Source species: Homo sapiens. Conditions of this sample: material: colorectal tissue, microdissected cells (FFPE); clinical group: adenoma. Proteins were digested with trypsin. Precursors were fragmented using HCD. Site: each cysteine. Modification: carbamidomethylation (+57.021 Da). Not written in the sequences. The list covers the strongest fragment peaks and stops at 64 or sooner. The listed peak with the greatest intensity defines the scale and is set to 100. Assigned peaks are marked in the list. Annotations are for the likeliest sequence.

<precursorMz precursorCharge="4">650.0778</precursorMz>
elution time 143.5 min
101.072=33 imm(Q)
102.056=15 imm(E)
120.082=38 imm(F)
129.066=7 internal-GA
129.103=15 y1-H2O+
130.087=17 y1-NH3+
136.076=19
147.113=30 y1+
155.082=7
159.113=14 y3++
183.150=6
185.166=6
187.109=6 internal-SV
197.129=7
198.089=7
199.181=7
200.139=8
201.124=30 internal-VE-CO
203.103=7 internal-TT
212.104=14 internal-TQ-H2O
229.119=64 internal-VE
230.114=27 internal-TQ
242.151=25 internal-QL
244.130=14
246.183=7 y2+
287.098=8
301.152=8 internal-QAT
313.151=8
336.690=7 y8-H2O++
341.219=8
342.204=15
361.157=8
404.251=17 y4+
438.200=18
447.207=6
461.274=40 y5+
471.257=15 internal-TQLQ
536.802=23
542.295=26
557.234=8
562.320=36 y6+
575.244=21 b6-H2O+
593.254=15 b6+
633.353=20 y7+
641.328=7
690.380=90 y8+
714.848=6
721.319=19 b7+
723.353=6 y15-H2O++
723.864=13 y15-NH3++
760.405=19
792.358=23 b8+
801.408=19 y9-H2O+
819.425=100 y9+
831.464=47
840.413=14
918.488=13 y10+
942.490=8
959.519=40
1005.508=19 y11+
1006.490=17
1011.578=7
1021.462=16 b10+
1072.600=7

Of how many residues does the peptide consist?
A total of 26 residues.

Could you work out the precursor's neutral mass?
2596.282 Da [(m/z − 1.00728) × 4].

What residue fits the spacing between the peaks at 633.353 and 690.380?
gap=57.027; residue=glycine (G); residue mass=57.021

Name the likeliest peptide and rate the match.
N[Deamidated]GFSSVQATQLQTTQSVEGATGSAVK
Probability: 98%

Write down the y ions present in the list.
y1, y2, y3, y4, y5, y6, y7, y8, y9, y10 and y11.

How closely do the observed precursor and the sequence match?
The expected m/z is 650.0727, making the error +7.9 ppm.